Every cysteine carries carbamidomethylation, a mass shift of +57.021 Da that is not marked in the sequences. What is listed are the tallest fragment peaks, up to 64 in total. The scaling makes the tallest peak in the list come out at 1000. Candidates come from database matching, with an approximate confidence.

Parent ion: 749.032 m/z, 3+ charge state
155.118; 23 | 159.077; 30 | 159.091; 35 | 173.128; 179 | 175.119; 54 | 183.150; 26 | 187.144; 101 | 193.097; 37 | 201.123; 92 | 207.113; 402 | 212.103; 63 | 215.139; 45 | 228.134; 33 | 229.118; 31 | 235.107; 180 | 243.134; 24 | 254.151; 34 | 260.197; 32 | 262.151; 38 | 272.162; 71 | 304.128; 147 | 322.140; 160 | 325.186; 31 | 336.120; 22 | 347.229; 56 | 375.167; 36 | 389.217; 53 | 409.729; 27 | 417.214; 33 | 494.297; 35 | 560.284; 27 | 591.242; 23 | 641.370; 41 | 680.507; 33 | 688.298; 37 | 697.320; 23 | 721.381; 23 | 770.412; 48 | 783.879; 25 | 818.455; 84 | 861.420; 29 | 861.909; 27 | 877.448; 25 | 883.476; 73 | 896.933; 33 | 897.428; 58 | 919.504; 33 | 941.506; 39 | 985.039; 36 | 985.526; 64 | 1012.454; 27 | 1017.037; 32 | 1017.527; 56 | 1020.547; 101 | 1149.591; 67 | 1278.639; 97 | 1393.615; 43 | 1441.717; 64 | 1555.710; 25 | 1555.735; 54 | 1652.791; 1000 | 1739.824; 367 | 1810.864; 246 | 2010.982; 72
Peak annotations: y13 = 1652.791, a2 = 207.113, y14 = 1739.824, y15 = 1810.864, b2 = 235.107, internal-SI-CO = 173.128, b3 = 322.140, b3-H2O = 304.128, y8 = 1020.547, y10 = 1278.639, internal-SI = 201.123, y17 = 2010.982, internal-SIA = 272.162, y9 = 1149.591, internal-PN = 212.103, y15-NH3++ = 897.428, y3 = 347.229, y12 = 1555.735, y6 = 770.412, internal-LE-CO = 215.139, y5 = 641.370, internal-PNY = 375.167, y4 = 494.297, internal-SIA-H2O = 254.151, y15-H2O++ = 896.933, b4-H2O = 417.214, y2 = 260.197, internal-AS = 159.077, y14-H2O++ = 861.420, y14-NH3++ = 861.909, internal-LE = 243.134
Suggested sequence: AYSIASPNYEEHLEFFSIK
Estimated probability: 0.99
Calculated monoisotopic mass: 2244.0739 Da; Intensity explained: 75%; Bond coverage: 14 of 18; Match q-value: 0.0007; From protein: Ferredoxin--NADP reductase (fpr, Q9HYK7); Protein positions: 52-70; Neutral mass: 2244.074 Da; Order not shown by the fragments: A1-Y2, N8-Y9, H12-L13, I18-K19

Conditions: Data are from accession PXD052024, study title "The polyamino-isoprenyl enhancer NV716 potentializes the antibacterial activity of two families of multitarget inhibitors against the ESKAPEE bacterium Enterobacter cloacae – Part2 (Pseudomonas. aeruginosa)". The sample was obtained from Pseudomonas aeruginosa BWHPSA046. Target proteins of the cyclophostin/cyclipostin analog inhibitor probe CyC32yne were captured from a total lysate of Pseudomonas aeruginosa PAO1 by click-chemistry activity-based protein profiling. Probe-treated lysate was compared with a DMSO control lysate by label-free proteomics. Recorded for this sample: strain: PAO1; material: total cell lysate; extract: streptavidin enrichment of desthiobiotin-clicked proteins. Proteins were cut into peptides with trypsin. For these measurements the instrument was Q Exactive Plus. Where isotope peaks gave a fragment's charge, it was converted to its singly charged m/z.